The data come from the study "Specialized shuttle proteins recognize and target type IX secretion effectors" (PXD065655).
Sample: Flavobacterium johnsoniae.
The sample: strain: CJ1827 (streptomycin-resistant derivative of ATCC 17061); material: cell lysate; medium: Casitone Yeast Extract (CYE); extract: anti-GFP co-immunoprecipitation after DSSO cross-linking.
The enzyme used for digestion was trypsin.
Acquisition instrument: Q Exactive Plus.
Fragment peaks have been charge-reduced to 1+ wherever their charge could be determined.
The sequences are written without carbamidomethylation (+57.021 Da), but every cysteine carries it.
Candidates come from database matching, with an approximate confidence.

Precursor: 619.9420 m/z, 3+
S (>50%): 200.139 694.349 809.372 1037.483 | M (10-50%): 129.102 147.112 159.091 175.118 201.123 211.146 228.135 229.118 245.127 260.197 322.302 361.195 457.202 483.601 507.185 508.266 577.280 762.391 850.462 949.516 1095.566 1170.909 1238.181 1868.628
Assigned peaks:
- immonium W, 159.091
- y1, 175.118
- DL-CO internal, 201.123
- DL internal, 229.118
- y2, 361.195
- y3, 508.266
- y4, 694.349
- y5, 809.372
- y7, 1037.483
Candidates: {"TM[+15.9949]EDASAVDLDWFWR": "90%"}
Modifications: oxidation on M2; Mass error: +0.1 ppm; Cleavages seen: 6 of 14; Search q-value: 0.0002; From protein: Peptidase M1 membrane alanine aminopeptidase domain-containing protein (SAMN05444388_101130, A0A1M5FVS1); Location: 552-566